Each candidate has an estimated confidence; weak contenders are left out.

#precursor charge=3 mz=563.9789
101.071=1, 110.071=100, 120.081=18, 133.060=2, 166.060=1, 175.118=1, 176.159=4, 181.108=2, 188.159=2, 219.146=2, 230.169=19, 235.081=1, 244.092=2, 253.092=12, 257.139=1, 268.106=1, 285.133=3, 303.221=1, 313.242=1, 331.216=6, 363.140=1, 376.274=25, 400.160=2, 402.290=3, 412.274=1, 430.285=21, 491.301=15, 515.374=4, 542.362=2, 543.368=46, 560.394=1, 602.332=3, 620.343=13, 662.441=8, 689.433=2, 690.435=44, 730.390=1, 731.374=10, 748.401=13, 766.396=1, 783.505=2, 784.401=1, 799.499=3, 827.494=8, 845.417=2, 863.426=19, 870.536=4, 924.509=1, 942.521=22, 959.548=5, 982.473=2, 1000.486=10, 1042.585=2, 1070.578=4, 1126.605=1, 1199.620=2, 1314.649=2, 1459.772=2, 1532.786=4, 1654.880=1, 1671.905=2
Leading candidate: [+229.1629]-TVLFHDQEDK[+229.1629]
Match probability: 0.99
Runners-up: none found
Modifications: a TMT 6/10/11-plex tag on the N-terminus and a TMT 6/10/11-plex tag on K10; Chemical formula: C70[13C]8H122N16[15N]2O23; Intensity explained: 91%; Bonds covered: 9 of 9; From protein: Uncharacterized protein (NEMVEDRAFT_v1g238064, A7RGF1); Residues: 382-391; Taxon: Nematostella vectensis; Residues the ladder does not order: none
Fragment annotation:
101.071 → immonium Q
110.071 → immonium H
120.081 → immonium F
230.169 → tag ion
244.092 → DQ internal
253.092 → HD internal
257.139 → FH-CO internal
285.133 → FH internal
303.221 → a1
331.216 → b1
376.274 → y1
400.160 → FHD internal
402.290 → a2
412.274 → b2-H2O
430.285 → b2
491.301 → y2
515.374 → a3
543.368 → b3
602.332 → y3-H2O
620.343 → y3
662.441 → a4
690.435 → b4
730.390 → y4-H2O
731.374 → y4-NH3
748.401 → y4
799.499 → a5
827.494 → b5
845.417 → y5-H2O
863.426 → y5
924.509 → b6-H2O
942.521 → b6
982.473 → y6-H2O
1000.486 → y6
1042.585 → a7
1070.578 → b7
1199.620 → b8
1314.649 → b9

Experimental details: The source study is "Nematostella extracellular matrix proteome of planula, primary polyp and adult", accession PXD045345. The sample comes from Nematostella vectensis. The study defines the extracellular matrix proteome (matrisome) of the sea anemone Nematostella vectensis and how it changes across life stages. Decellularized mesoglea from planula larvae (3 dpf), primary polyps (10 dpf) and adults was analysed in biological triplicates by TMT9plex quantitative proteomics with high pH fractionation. Experimental condition: material: decellularized mesoglea (extracellular matrix). Enzyme: trypsin. Instrument for these spectra: Q Exactive.